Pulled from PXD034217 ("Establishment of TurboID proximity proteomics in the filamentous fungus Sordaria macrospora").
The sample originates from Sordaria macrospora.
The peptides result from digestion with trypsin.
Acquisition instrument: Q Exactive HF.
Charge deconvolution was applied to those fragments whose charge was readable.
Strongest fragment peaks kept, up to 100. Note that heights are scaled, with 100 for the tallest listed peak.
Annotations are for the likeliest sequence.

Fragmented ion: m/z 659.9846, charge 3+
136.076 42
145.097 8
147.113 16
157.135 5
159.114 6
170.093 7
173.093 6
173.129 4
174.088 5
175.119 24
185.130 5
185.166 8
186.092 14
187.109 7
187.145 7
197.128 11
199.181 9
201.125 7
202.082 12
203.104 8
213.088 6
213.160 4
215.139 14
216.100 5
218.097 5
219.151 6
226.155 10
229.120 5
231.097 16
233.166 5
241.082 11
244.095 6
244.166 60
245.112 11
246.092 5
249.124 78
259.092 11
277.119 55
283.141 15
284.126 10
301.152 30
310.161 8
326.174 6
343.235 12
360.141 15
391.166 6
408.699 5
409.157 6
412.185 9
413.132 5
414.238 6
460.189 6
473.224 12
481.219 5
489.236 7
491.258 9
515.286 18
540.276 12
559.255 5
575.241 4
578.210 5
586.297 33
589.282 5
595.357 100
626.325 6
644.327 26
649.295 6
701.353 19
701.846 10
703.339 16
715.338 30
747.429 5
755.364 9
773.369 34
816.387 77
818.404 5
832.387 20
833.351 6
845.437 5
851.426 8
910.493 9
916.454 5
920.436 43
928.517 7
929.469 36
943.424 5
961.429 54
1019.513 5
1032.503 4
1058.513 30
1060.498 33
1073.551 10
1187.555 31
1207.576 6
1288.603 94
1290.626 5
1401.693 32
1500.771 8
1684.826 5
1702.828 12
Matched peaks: 175.119 y_1, 586.297 y_5, 715.338 y_6, 816.387 y_7, 408.699 y_7^2+, 929.469 y_8, 1058.513 y_9, 1187.555 y_10, 1288.603 y_11, 1401.693 y_12, 701.353 y_12^2+, 1500.771 y_13, 851.426 y_15^2+, 277.119 b_2, 391.166 b_3, 920.436 b_8, 1684.826 y_15-17, 460.189 b_4-18, 559.255 b_5-18, 249.124 a_2, 159.114 int(SV-28), 174.088 int(NS-28), 185.166 int(VI-28), 187.109 int(SV), 187.145 int(IT-28), 197.128 int(IT-18), 202.082 int(NS), 203.104 int(TE-28), 213.088 int(TE-18), 213.160 int(VI), 215.139 int(IT), 216.100 int(EN-28), 231.097 int(TE), 241.082 int(EE-18), 244.095 int(EN), 259.092 int(EE), 283.141 int(NSV-18), 301.152 int(NSV), 360.141 int(TEE), 412.185 int(GD[-18.0106]EK), 413.132 int(EGD[-18.0106]E), 414.238 int(NSVI), 473.224 int(ITEE)
Suggested sequence: FENSVITEEITEGD[-18.0106]EKR (confidence 0.70); alternatively FENSVITEEITEGDE[-18.0106]KR (confidence 0.15)
Same sequence; the site is what is uncertain.
Protein's organism: Sordaria macrospora